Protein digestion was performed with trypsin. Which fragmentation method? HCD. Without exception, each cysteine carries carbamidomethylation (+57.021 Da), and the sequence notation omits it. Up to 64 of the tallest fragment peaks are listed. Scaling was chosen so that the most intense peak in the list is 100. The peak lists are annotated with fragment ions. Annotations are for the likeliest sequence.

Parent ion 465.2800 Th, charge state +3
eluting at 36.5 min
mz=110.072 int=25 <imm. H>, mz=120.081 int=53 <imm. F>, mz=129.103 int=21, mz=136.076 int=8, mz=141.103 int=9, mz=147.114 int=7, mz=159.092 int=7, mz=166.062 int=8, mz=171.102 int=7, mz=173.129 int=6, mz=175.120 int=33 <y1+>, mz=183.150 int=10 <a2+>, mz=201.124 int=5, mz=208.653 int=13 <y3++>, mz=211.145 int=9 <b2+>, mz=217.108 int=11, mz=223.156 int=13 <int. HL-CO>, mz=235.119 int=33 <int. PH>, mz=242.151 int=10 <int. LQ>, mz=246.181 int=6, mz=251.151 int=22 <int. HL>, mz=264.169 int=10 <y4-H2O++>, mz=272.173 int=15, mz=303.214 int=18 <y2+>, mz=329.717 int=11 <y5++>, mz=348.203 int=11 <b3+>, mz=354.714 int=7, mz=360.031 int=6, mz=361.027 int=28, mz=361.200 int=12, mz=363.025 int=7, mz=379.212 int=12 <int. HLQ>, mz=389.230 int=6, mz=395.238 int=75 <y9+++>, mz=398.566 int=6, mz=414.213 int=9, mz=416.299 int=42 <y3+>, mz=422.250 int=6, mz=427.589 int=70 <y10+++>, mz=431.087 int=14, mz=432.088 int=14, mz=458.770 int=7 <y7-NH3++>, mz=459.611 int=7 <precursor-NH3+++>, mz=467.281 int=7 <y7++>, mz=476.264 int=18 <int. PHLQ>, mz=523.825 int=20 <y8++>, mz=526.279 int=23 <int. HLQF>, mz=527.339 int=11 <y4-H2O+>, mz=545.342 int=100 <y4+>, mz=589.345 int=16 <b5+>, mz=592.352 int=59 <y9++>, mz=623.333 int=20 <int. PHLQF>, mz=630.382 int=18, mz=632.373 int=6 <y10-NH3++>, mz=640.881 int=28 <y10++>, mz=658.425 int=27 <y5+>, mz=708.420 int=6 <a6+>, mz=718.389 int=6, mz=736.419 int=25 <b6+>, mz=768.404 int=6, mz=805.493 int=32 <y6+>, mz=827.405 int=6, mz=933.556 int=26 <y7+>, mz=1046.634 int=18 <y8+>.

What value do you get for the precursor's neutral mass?
Using (m/z − 1.00728) × 3, the mass is 1392.818 Da.

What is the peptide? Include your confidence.
LPHLQFLELKR (confidence 99%)